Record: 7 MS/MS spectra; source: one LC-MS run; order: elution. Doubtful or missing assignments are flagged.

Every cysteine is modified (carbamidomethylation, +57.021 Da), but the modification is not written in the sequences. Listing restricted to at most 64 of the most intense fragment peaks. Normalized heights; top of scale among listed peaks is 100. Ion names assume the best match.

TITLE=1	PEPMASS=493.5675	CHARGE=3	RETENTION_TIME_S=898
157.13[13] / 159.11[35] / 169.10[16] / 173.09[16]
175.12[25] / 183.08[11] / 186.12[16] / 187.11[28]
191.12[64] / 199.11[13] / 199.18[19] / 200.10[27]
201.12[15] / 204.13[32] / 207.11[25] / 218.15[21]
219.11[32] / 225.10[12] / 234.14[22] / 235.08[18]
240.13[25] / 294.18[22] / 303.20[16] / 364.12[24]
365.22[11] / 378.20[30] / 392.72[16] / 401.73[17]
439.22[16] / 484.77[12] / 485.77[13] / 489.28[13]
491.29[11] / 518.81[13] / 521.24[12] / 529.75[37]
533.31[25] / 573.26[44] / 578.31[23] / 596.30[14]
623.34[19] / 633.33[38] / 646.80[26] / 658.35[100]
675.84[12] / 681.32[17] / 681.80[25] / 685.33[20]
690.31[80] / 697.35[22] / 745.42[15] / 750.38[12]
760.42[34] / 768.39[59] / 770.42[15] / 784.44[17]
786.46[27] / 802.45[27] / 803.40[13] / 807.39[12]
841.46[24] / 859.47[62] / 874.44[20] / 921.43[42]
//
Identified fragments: {"y2": 234.14, "y4": 378.20, "y5": 491.29, "y6": 578.31, "y8": 807.39, "y9": 921.43, "y10(2+)": 529.75, "y11(2+)": 573.26, "y12(2+)": 646.80, "y13(2+)": 690.31, "b2": 187.11, "y10-NH3(2+)": 521.24, "y13-H2O(2+)": 681.32, "y13-NH3(2+)": 681.80, "b2-H2O": 169.10, "a2": 159.11}
Suggested sequence: VSFSHNNDSLGSSK
Certainty: near certain
Measured neutral mass: 1477.681 Da
Probable co-eluting peptide: KGPATPAFAK, 2+, precursor 494.28. Ions: b2 186.12, y2 218.15, y3 365.22, y5 533.31, b8 770.42, b9 841.46, y9 859.47

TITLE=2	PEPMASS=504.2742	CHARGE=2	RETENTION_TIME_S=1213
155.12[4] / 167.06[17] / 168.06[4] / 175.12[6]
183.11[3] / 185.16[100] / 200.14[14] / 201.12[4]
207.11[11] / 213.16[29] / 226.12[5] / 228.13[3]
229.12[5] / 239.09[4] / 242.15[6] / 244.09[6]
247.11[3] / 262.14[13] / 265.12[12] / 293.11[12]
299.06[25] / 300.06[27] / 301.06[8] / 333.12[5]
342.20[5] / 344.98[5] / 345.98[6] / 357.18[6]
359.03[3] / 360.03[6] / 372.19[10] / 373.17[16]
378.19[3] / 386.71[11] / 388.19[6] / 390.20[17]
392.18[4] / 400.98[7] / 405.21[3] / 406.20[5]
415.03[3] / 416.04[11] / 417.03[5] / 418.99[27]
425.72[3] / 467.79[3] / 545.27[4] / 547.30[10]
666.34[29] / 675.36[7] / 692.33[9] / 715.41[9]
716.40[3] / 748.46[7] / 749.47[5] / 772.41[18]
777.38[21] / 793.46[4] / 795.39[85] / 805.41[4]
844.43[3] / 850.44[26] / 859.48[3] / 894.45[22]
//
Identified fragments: {"y2": 262.14, "y3": 390.20, "y5": 666.34, "y6": 795.39, "y7": 894.45, "b2": 213.16, "b3": 342.20, "y3-H2O": 372.19, "y3-NH3": 373.17, "y6-H2O": 777.38, "a2": 185.16, "internal-VE-CO": 201.12, "internal-VE": 229.12, "internal-LQ": 242.15, "internal-QD": 244.09, "internal-EY-CO": 265.12, "internal-EY": 293.11, "internal-LQD": 357.18, "internal-EYL-H2O": 388.19, "internal-VEY": 392.18, "internal-YLQ": 405.21, "internal-EYL": 406.20}
Suggested sequence: LVEYLQDK
Certainty: very likely
Measured neutral mass: 1006.534 Da

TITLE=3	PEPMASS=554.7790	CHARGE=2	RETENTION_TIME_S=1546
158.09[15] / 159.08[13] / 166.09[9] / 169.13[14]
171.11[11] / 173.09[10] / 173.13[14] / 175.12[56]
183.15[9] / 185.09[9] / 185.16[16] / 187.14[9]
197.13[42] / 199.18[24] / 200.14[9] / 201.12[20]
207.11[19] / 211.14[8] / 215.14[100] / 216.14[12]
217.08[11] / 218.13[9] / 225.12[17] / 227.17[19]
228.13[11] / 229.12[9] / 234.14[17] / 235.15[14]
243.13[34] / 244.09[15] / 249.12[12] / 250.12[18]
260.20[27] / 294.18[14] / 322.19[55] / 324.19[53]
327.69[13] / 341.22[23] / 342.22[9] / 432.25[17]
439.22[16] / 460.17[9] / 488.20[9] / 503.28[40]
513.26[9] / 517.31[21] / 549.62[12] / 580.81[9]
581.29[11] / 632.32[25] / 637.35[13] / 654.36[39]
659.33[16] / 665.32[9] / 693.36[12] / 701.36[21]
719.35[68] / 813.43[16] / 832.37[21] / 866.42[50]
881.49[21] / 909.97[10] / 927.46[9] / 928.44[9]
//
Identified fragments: {"y2": 260.20, "y4": 432.25, "y5": 503.28, "y6": 632.32, "y7": 719.35, "y8": 866.42, "b2": 243.13, "b2-H2O": 225.12, "a2": 215.14, "internal-AGD": 244.09}
Suggested sequence: ELFSEAGDLK
Certainty: toss-up
Lower-ranked matches: ELFSEAGDIK, toss-up
These differ only by I and L, which have the same mass.
Measured neutral mass: 1107.543 Da

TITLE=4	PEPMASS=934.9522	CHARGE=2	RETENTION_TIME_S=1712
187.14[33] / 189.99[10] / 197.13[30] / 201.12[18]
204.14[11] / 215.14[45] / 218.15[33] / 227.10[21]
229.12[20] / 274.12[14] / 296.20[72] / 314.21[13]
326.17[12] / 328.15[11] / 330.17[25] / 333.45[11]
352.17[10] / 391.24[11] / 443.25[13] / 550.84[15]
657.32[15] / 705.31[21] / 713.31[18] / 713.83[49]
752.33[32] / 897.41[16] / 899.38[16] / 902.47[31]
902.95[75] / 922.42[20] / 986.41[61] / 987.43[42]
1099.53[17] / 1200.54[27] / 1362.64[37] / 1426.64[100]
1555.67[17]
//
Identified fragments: {"y6": 752.33, "y7": 899.38, "y8": 986.41, "y9": 1099.53, "y10": 1200.54, "y12": 1426.64, "y12(2+)": 713.83, "y13": 1555.67, "b2": 215.14, "b3": 314.21, "b4": 443.25, "y8-CH4SO": 922.42, "y12-CH4SO": 1362.64, "y12-NH3(2+)": 705.31, "b2-H2O": 197.13, "b3-H2O": 296.20, "a2": 187.14, "precursor-CH4SO(2+)": 902.95, "internal-TV": 201.12, "internal-EP": 227.10, "internal-VE": 229.12, "internal-VEP": 326.17, "internal-TVE": 330.17}
Suggested sequence: ITVEPETLSFSQM[+15.9949]NEK
Certainty: near certain
Measured neutral mass: 1867.890 Da

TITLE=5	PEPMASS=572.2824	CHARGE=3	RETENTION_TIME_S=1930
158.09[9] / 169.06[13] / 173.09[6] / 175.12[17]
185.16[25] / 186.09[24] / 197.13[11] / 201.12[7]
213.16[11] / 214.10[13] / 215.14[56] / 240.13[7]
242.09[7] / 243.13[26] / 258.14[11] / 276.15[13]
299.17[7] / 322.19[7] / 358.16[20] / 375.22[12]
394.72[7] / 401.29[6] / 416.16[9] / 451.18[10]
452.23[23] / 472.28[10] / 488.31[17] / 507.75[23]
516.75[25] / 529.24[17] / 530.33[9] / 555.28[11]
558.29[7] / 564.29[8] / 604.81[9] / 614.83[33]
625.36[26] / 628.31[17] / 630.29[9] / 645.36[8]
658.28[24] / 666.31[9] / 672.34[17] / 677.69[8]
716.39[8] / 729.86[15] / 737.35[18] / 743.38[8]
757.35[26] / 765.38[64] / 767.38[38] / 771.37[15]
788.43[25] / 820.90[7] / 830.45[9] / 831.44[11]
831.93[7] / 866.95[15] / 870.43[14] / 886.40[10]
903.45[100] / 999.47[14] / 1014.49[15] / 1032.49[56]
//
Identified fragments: {"y1": 175.12, "y3": 401.29, "y4": 530.33, "y5": 645.36, "y6": 716.39, "y9(2+)": 558.29, "y10(2+)": 614.83, "y11(2+)": 672.34, "y12(2+)": 729.86, "y13(2+)": 765.38, "b2": 186.09, "y14-NH3(2+)": 820.90, "b2-NH3": 169.06, "a2": 158.09, "internal-DEL": 358.16}
Suggested sequence: GQADDIRNEADELLR
Certainty: near certain
Measured neutral mass: 1713.825 Da

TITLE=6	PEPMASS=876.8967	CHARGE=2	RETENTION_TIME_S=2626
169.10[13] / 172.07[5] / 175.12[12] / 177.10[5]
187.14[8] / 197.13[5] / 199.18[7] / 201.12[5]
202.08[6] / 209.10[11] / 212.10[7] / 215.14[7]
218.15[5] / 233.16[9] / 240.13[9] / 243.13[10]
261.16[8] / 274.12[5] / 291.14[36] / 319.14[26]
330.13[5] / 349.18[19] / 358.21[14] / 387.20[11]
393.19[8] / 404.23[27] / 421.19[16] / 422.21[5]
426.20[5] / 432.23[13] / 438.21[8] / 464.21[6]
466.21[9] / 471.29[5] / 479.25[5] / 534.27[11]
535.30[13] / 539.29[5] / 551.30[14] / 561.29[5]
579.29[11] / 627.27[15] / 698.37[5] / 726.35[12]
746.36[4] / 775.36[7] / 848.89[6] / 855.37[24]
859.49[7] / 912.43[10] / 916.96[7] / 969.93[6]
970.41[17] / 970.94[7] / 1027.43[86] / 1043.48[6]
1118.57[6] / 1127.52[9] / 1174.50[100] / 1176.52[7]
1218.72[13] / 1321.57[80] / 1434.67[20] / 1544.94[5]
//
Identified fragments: {"y1": 175.12, "y3": 349.18, "y4": 464.21, "y5": 627.27, "y7": 855.37, "y8": 970.41, "y9": 1027.43, "y10": 1174.50, "y11": 1321.57, "y12": 1434.67, "b3": 172.07, "b4": 319.14, "b5": 432.23, "b6": 579.29, "b7": 726.35, "b6-H2O": 561.29, "a4": 291.14, "a5": 404.23, "a6": 551.30, "internal-FL-CO": 233.16, "internal-FL": 261.16}
Suggested sequence: GGGFLFFGDEVYDSSR
Certainty: near certain
Measured neutral mass: 1751.779 Da

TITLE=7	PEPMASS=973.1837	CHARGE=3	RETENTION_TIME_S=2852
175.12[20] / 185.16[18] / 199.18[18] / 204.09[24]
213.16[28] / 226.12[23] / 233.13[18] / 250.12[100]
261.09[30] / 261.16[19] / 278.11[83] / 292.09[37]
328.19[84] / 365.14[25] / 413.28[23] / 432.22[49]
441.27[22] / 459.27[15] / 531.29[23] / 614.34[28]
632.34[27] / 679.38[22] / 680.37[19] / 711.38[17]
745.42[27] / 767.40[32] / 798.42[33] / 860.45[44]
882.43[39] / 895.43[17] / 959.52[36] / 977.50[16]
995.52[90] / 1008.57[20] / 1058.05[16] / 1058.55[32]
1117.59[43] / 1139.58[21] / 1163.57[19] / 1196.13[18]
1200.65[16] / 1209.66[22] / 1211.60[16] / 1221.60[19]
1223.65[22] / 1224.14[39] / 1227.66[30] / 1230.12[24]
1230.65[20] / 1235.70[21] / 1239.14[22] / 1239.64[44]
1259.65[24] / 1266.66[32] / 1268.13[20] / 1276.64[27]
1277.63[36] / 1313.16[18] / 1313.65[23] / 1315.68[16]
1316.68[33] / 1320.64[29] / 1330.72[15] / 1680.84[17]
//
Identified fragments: {"y1": 175.12, "y6": 680.37, "y7": 767.40, "y8": 882.43, "y9": 995.52, "y11": 1209.66, "y12": 1266.66, "y25(2+)": 1239.14, "b2": 213.16, "b3": 328.19, "b4": 441.27, "y9-H2O": 977.50, "y25-H2O(2+)": 1230.12, "a2": 185.16, "a4": 413.28, "y25(2+) 13C": 1239.64}
Suggested sequence: IVDIPPSALAFNPSTGAGTIIDSGTVFTR
Certainty: very likely
Measured neutral mass: 2916.529 Da

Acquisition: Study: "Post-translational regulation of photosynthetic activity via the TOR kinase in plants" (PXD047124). The origin of the sample is Nicotiana benthamiana. Experimental condition: material: leaf. The digesting enzyme was trypsin. For these measurements the instrument was Q Exactive and fragmentation was done by HCD.